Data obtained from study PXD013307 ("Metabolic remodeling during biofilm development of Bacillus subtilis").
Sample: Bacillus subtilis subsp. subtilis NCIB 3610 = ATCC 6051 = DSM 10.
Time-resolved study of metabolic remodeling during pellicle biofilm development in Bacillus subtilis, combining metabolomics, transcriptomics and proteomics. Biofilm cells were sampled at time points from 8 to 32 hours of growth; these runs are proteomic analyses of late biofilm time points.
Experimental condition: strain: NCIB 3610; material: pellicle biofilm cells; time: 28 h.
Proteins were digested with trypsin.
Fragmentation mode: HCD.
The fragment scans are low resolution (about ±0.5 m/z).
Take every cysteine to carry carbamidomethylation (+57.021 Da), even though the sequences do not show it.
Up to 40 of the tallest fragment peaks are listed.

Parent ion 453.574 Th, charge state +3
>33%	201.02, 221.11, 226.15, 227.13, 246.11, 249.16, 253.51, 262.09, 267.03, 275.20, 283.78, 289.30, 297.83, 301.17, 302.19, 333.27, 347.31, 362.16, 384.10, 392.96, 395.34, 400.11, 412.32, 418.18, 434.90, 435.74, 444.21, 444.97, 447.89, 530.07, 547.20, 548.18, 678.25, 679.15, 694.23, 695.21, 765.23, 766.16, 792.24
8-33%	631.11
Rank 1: KEHQAAFEATVK
Confidence: 99%
PTMs: none
Calculated mass: 1357.6990 Da
Matched intensity: 25%
Backbone bonds with an ion: 6 of 11
Species: Bacillus subtilis
Observed mass: 1357.700 Da
Order not fixed by the main ion series: K1-A5, V11-K12
Marked peaks: y2 246.11 | y3 347.31 | y4 418.18 | y5 547.20 | y6 694.23 | y7 765.23 | b6²⁺ 333.27 | y6 isotope 695.21 | y7 isotope 766.16